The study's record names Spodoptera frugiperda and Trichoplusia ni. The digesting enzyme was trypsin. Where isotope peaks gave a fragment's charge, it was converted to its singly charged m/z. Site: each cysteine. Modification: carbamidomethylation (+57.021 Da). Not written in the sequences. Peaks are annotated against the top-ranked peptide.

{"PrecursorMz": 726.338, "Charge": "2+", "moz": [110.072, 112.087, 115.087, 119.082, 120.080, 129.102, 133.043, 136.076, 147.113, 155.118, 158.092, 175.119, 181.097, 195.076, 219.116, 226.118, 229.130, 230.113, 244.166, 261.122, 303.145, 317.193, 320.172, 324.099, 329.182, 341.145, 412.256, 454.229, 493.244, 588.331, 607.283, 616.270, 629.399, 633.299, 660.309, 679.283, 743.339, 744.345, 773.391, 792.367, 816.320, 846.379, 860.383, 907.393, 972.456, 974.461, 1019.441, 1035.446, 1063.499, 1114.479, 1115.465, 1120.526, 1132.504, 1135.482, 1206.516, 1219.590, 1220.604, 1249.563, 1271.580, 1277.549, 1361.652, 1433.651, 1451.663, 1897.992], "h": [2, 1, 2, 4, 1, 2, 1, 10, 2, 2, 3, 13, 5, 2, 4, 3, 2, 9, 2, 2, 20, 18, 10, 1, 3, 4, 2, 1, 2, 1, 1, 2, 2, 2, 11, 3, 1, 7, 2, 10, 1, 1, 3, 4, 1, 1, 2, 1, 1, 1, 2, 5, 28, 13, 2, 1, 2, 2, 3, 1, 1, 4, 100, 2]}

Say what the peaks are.
- y1 +R, 175.119
- y3 +AA, 317.193
- y6 +SCD, 679.283
- y7 +I, 792.367
- y8 +D, 907.393
- y9 +Q, 1035.446
- y10 +P, 1132.504
- b2 +YR, 320.172
- b5 +PQD, 660.309
- b6 +I, 773.391
- b9 +SCD, 1135.482
- b10 +A, 1206.516
- b11 +A, 1277.549
- y1-NH3, 158.092
- y2-NH3, 229.130
- y11-NH3, 1271.580
- b2-NH3, 303.145
- a11, 1249.563
- prec, 1451.663
- int PQ, 226.118
- int PQD, 341.145
- int PQDI, 454.229
- R-NH3 immonium, 112.087
- C(cam) immonium, 133.043
- Y immonium, 136.076

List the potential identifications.
YRPQDISCDAAR
Posterior probability: 99%

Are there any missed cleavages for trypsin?
No missed cleavages.

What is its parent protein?
non-specific serine/threonine protein kinase (LOC118273317, A0A9R0EN28, Spodoptera frugiperda), residues 2565 to 2576; number of other genes with the same peptide: 1.

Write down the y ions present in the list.
y1, y3, y6, y7, y8, y9 and y10.

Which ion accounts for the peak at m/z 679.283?
Ion y6 is the peak at m/z 679.283: the last 6 residues (SCDAAR), charge 1+.